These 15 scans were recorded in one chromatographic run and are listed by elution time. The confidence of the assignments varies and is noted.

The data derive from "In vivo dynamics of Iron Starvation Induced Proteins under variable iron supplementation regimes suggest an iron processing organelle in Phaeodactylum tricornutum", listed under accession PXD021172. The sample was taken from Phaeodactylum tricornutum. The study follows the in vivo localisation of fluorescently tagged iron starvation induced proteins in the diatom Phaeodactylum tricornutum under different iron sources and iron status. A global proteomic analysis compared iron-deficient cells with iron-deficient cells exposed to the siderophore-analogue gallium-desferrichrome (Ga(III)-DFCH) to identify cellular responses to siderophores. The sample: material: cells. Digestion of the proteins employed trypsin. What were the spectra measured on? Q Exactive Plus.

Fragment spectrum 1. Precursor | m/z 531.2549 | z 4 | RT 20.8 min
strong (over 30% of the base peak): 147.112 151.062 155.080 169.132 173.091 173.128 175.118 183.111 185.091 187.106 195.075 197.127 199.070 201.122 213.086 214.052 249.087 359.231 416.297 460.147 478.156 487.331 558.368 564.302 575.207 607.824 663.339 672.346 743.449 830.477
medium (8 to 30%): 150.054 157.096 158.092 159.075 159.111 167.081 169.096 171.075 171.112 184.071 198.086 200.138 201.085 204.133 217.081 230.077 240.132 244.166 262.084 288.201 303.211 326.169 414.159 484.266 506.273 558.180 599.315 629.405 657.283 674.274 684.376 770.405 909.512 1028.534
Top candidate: no reliable match

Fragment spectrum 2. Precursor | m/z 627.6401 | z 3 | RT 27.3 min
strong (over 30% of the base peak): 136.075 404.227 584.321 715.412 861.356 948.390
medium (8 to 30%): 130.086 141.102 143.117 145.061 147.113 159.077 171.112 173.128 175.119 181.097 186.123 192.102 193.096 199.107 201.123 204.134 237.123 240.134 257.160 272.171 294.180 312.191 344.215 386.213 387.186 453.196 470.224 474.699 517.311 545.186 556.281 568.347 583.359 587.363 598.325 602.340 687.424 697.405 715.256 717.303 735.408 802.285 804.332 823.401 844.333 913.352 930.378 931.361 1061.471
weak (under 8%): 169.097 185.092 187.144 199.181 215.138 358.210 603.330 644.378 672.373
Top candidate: no peptide assigned

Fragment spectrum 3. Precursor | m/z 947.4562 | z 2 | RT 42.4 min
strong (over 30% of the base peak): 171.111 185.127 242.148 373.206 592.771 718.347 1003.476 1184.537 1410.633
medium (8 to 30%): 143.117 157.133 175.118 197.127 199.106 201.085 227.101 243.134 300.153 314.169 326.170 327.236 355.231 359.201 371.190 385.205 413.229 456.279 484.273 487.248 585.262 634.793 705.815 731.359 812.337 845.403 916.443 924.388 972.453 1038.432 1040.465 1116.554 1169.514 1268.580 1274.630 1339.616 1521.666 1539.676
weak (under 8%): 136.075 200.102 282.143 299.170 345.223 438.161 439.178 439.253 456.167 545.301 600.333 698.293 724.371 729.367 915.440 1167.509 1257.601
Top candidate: unknown

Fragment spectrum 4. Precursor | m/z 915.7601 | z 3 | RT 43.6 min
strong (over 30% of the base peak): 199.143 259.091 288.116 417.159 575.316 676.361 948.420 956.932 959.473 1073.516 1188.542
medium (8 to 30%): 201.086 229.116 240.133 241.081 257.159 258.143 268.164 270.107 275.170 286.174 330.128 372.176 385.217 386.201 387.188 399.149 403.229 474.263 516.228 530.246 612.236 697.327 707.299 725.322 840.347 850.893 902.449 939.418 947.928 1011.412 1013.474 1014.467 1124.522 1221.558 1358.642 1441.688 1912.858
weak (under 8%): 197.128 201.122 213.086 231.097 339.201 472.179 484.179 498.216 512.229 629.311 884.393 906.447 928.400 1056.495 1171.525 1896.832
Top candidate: no reliable match

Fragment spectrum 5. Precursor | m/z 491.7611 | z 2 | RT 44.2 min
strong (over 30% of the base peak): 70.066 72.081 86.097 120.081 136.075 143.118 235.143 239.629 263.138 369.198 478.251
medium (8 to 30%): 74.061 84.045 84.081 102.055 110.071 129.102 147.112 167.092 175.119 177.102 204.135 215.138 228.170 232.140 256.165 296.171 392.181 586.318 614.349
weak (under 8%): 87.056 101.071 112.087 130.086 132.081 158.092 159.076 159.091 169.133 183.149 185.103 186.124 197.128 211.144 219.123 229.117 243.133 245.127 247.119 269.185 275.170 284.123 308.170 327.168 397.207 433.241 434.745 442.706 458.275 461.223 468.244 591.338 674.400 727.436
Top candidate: not identified

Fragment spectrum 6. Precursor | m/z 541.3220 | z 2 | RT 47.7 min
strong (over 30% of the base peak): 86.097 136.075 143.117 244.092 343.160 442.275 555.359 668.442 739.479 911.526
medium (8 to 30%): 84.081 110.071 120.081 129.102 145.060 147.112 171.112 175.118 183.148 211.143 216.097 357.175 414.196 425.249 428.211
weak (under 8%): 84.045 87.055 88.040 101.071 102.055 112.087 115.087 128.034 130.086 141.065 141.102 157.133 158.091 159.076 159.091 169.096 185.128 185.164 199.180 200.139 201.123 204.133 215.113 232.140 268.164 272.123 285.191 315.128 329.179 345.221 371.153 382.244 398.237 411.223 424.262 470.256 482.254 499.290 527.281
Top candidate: not identified

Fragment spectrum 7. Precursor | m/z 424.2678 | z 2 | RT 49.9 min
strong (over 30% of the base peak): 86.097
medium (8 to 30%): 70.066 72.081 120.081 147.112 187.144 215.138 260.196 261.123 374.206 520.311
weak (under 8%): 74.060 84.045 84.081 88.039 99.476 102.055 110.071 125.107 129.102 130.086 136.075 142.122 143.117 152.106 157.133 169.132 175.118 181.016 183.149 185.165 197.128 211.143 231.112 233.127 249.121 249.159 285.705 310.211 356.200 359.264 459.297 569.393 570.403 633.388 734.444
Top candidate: LTLPYLK, probability 0.85
Calculated mass: 846.5215 Da
Matched intensity: 76%
Fragment annotation: imm P at 70.066 | imm T at 74.060 | imm K-NH3 at 84.081 | imm L/I at 86.097 | y1-H2O+ at 129.102 | y1-NH3+ at 130.086 | imm Y at 136.075 | y1+ at 147.112 | internal LP-CO at 183.149 | a2+ at 187.144 | b2-H2O+ at 197.128 | internal LP at 211.143 | b2+ at 215.138 | internal PY-CO at 233.127 | y2+ at 260.196 | internal PY at 261.123 | b3-H2O+ at 310.211 | internal LPY at 374.206 | y4+ at 520.311 | y6+ at 734.444

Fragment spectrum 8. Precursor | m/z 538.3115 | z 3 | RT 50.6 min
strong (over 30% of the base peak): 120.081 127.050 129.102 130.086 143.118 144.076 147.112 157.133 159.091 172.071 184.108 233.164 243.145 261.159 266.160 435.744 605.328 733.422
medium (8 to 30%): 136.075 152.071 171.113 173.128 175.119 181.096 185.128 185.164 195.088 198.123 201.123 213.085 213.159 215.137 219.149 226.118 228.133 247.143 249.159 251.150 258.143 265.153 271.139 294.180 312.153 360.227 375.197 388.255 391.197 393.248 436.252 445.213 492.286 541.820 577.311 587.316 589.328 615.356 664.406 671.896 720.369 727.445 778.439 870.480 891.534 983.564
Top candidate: unknown

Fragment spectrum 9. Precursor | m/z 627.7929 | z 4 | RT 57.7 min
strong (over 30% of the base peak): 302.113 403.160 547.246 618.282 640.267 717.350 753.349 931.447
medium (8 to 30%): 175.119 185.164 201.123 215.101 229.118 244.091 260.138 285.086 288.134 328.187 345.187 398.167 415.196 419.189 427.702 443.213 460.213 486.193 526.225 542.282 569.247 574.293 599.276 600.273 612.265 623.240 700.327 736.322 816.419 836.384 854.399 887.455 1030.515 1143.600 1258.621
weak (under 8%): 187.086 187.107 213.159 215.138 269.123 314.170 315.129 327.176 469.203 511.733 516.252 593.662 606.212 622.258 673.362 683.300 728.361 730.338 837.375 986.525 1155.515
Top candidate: none found

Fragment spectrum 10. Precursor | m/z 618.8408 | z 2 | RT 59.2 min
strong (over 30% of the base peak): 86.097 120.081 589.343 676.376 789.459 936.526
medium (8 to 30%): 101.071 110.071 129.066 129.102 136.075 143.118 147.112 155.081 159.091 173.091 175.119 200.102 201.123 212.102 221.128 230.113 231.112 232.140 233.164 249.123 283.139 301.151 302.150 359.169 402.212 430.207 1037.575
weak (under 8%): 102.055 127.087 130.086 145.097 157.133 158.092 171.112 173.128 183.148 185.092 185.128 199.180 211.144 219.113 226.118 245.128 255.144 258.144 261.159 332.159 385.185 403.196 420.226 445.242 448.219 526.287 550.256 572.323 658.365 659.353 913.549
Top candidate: unknown

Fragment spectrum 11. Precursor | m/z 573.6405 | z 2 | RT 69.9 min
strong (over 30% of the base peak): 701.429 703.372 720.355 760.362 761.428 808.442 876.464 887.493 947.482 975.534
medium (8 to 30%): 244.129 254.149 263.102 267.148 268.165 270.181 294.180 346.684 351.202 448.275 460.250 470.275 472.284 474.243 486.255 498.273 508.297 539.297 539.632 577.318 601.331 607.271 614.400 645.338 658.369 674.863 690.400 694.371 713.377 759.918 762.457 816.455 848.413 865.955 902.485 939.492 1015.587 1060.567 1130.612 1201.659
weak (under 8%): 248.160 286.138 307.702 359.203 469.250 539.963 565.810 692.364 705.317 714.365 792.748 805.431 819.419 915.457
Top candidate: unidentified
Some peaks fit a peptide that may have been co-isolated: GLVDAIESLTK, charge 2, m/z 573.32; its peaks: y2+ at 248.160 | b3+ at 270.181 | y4+ at 448.275 | y5+ at 577.318 | y6+ at 690.400 | y8+ at 876.464 | y9+ at 975.534

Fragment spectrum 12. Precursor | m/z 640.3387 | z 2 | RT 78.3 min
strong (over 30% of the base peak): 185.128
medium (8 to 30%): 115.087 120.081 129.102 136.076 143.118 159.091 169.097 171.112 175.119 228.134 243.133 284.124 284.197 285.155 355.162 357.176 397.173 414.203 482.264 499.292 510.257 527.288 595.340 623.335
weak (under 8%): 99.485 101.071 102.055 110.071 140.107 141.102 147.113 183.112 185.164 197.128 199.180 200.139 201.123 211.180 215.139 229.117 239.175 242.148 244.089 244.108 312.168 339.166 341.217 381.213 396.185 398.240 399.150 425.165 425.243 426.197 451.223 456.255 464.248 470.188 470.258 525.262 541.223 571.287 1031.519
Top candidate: not identified

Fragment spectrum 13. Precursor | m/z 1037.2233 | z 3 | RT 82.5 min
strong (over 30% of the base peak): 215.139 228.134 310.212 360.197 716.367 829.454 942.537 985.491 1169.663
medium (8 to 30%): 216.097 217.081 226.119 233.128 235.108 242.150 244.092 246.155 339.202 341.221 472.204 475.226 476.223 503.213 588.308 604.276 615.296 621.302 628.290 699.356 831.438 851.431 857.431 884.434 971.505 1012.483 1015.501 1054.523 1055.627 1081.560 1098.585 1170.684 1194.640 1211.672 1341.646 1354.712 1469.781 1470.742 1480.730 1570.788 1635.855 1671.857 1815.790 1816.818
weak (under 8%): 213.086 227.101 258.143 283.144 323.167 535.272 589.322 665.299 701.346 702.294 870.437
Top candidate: not identified

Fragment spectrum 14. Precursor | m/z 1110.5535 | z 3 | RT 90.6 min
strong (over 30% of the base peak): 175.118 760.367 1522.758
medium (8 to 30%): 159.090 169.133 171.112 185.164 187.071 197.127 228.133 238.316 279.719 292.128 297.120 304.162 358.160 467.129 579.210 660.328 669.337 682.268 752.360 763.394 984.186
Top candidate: unknown

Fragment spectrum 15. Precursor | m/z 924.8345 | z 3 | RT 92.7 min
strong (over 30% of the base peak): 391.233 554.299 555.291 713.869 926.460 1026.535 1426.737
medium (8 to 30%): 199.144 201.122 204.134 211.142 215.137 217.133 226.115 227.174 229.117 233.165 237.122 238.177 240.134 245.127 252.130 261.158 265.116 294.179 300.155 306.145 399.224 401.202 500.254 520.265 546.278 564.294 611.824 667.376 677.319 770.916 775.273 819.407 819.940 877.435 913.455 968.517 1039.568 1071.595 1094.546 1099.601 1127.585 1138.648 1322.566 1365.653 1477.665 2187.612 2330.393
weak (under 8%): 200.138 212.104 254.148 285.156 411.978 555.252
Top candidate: no confident match